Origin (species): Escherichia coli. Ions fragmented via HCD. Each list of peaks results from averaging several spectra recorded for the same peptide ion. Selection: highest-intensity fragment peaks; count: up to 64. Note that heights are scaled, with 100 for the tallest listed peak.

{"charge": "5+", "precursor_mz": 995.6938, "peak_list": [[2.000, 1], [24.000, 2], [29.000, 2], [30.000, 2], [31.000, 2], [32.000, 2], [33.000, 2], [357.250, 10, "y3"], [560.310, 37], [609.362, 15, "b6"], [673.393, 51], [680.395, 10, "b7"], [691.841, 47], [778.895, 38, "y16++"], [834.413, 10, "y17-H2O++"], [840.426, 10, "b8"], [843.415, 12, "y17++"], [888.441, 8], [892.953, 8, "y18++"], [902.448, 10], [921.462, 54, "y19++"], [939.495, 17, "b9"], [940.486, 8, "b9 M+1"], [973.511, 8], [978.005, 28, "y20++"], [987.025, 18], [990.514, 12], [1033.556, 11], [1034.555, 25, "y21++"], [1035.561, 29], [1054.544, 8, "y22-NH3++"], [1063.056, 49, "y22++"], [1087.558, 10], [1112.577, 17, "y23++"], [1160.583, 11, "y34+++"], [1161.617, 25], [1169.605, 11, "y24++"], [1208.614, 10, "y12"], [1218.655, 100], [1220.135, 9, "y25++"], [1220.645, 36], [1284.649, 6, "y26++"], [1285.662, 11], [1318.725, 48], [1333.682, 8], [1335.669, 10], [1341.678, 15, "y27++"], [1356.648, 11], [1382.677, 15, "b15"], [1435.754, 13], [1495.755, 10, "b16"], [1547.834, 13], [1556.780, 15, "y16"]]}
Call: LPDAVIAC[Carbamidomethyl]VGGGSNAIGM[Oxidation]FADFINETNVGLIGVEPGGHGIETGEHGAPLK (very likely)
PTMs: carbamidomethylation on C8 and oxidation on M18
Molecular formula: C217H341N59O71S2
Explained intensity: 44%
Source protein: Tryptophan synthase beta chain (trpB, P0A879)